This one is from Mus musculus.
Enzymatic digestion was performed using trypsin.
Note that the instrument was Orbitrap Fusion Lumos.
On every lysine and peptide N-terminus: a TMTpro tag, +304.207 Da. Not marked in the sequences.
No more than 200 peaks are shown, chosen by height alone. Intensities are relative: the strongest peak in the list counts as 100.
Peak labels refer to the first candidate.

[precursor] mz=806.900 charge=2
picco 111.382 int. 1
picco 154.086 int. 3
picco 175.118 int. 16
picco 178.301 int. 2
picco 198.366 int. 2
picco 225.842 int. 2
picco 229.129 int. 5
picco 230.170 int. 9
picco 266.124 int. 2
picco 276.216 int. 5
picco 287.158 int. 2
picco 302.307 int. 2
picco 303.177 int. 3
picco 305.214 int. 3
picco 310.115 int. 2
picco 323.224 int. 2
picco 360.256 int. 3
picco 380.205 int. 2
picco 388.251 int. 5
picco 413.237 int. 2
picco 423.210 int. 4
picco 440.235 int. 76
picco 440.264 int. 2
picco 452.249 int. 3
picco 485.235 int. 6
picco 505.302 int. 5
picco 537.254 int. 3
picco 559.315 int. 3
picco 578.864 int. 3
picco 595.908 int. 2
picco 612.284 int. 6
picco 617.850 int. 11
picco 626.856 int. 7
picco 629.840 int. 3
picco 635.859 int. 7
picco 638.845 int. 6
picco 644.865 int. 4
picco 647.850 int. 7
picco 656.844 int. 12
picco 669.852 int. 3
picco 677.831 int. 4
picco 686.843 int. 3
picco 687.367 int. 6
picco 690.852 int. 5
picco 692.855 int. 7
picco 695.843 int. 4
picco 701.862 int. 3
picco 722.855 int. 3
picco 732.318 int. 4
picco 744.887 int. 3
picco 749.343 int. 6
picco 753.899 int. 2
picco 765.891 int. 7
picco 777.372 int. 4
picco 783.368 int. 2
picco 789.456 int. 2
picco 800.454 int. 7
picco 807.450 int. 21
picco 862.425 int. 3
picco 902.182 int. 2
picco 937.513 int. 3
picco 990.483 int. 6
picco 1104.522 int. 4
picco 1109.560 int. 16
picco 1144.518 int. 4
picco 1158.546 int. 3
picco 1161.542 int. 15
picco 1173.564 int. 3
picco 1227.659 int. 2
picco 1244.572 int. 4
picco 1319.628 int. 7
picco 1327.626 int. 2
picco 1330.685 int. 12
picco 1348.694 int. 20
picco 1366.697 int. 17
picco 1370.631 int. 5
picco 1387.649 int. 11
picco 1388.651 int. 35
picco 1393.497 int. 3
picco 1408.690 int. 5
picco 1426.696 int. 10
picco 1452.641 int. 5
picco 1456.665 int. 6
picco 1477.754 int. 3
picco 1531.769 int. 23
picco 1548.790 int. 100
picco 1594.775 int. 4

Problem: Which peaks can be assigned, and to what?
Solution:
175.118 y1 +R
303.177 y2 +Q
440.235 y3 +H
612.284 y5 +GD
749.343 y6 +H
862.425 y7 +L
990.483 y9 +GA
1104.522 y10 +N
1161.542 y11 +G
452.249 b1 +M[+15.9949]
1173.564 b9
423.210 y3-NH3
537.254 y4-H2O
732.318 y6-NH3
1144.518 y11-NH3
559.315 b3-CH4SO
800.454 b6-CH4SO
937.513 b7-CH4SO
1109.560 b9-CH4SO
310.115 HGD internal
305.214 intact tag

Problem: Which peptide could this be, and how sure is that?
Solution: M[+15.9949]GNGALHGDHQR, 99%